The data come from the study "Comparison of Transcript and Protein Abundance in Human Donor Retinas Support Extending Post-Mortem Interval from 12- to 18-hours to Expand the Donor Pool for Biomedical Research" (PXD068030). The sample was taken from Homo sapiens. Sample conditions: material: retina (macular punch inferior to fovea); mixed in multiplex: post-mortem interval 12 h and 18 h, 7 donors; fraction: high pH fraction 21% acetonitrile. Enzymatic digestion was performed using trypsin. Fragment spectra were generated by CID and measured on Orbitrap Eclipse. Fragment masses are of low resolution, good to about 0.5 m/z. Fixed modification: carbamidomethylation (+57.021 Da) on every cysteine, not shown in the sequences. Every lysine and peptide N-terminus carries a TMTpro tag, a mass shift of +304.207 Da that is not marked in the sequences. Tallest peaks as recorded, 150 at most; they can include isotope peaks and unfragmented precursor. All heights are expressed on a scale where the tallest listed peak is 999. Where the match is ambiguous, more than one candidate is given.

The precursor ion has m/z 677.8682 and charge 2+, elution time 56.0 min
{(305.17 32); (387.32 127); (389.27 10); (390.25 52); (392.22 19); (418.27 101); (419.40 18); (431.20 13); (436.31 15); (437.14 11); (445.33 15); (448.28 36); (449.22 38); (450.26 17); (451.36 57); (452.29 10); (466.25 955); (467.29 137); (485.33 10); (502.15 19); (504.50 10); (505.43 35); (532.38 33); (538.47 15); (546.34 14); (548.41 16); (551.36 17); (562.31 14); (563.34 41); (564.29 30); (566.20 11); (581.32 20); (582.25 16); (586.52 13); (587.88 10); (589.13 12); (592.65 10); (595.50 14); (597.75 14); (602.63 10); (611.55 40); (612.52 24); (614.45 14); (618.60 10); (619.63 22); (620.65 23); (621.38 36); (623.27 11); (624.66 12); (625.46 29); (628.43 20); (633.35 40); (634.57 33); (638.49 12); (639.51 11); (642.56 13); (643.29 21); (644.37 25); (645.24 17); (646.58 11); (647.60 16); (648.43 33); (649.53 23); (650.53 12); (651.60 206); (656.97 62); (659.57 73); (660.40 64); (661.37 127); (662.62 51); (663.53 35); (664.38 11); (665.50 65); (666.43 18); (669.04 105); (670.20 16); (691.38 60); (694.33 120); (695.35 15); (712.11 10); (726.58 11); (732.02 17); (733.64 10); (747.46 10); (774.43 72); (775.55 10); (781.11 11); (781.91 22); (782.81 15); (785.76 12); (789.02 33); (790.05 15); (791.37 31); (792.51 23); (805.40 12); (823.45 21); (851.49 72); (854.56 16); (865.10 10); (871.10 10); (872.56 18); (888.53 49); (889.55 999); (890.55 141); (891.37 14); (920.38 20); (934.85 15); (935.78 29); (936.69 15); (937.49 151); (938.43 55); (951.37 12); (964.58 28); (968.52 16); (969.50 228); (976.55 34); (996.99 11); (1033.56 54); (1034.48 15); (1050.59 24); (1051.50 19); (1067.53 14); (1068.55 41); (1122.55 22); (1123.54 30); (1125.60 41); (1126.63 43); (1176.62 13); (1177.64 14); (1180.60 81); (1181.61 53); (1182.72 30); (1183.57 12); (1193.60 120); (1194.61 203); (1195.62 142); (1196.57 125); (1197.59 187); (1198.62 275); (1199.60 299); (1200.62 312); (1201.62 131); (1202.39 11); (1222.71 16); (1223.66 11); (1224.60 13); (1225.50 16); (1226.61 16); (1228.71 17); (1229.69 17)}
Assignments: y4 (466.25), y5 (581.32), y6 (694.33), y7 (823.45), y8 (937.49), b1 (418.27), b2 (532.38), b3 (661.37), b4 (774.43), b5 (889.55), b6 (976.55), b7 (1033.56), b8 (1180.60), y2-NH3 (305.17), y4-H2O (448.28), y4-NH3 (449.22), y5-H2O (563.34), b3-H2O (643.29), b3-NH3 (644.37), a1 (390.25), a3 (633.35), parent-H2O²⁺ (669.04), b1 iso1 (419.40), y4 iso1 (467.29), y6 iso1 (695.35), b4 iso1 (775.55), b5 iso1 (890.55), y8 iso1 (938.43), b7 iso1 (1034.48), b8 iso1 (1181.61)
Proposed sequence: INELDSGFR - secure
Mods: only the fixed ones; Matched intensity: 44%; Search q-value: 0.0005; Observed mass: 1353.722 Da; Cleavage: one end was not made by the enzyme